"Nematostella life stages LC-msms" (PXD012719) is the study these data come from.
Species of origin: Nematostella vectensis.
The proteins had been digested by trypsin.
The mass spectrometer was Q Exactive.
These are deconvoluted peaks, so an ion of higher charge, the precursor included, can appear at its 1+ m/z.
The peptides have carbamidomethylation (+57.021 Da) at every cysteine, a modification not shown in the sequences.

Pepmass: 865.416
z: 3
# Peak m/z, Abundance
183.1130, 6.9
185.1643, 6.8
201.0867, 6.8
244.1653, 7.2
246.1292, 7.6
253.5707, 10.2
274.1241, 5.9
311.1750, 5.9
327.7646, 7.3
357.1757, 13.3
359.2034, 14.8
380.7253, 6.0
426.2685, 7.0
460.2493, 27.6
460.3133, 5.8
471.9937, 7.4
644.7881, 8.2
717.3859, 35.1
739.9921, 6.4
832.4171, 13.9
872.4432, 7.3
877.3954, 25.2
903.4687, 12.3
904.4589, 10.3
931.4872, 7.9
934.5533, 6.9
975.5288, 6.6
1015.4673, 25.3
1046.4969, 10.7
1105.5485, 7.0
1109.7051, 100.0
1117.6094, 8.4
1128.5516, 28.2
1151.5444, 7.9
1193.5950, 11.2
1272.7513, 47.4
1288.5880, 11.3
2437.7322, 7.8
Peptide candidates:
#1 [+42.0106]-AASMNDRNILCLFDVDGTVTPSR	90%
Modified residues: acetylation on the N-terminus | Theoretical neutral mass: 2593.2265 Da | Bond coverage: 10 of 22 | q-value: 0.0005 | From protein: Phosphomannomutase (NEMVEDRAFT_v1g159761, A7RKH5) | Location: 2-24 | Species: Nematostella vectensis
Peak assignments:
* 717.39 = y7
* 1128.55 = b10
* 460.25 = y4
* 1015.47 = b9
* 359.20 = y3
* 832.42 = y8
* 1288.59 = b11
* 1193.60 = y11
* 1046.50 = y10
* 644.79 = b11 2+
* 931.49 = y9